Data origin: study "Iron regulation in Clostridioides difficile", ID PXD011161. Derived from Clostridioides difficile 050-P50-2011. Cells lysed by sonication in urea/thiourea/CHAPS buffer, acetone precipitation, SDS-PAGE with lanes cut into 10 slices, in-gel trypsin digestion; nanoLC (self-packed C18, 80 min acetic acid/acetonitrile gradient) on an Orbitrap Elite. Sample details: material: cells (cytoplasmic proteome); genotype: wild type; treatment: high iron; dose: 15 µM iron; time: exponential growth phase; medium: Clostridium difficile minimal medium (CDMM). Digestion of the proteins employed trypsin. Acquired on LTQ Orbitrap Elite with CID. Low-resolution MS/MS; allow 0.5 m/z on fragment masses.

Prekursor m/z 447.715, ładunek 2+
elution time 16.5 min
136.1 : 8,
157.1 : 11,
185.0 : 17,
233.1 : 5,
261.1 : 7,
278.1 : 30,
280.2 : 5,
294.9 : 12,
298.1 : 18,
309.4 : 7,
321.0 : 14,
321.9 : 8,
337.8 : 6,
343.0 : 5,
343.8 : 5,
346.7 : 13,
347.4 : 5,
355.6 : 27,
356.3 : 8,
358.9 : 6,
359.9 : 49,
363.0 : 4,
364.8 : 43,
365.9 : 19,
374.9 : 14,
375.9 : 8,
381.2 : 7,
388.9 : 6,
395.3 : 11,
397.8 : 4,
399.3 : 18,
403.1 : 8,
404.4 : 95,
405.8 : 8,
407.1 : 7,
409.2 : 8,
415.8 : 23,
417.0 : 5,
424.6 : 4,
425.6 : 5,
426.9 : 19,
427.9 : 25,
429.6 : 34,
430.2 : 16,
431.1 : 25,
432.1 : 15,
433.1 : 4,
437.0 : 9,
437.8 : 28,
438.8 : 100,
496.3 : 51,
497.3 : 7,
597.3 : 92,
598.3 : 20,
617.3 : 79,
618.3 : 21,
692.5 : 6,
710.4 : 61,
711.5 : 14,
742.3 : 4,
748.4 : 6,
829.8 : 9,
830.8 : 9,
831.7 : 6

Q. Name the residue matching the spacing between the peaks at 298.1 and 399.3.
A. Peak-to-peak difference 101.2; matches threonine (T), residue mass 101.0.

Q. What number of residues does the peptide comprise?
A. 8 residues.

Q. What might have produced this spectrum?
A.
1) SPLTSM[Oxidation]DK, probability 0.99

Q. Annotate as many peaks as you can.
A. 409.2 [y3], 496.3 [y4], 597.3 [y5], 710.4 [y6], 404.4 [y7++], 185.0 [b2], 298.1 [b3], 399.3 [b4], 748.4 [b7], 395.3 [y7-H2O++], 280.2 [b3-H2O], 381.2 [b4-H2O], 157.1 [a2], 438.8 [p-H2O++], 497.3 [y4 isotope], 598.3 [y5 isotope], 711.5 [y6 isotope]

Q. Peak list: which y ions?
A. y3, y4, y5, y6 and y7.

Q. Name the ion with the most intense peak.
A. m/z: 438.8 | Ion: p-H2O++ | Description: the whole peptide after loss of water

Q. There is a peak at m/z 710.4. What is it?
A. m/z 710.4 is identified as y6, representing the last 6 residues (LTSMDK), charge 1+.